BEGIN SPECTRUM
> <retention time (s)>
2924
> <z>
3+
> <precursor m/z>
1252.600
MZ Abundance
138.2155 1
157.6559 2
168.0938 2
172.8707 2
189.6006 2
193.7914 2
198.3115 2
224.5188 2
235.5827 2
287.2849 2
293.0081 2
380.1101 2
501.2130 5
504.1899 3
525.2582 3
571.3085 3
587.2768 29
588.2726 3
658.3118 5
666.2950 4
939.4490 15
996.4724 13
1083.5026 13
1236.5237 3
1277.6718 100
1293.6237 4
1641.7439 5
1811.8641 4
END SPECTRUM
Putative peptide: DPLKNQDEINKNVMSAFGLTDDQVSGPPSAPAEDR [60%]
Explained peaks: y5 587.2768, y6 658.3118, y9 939.4490, y10 996.4724, y11 1083.5026, y16 1641.7439

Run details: The sample under study is from Homo sapiens. Fragmentation was done with HCD.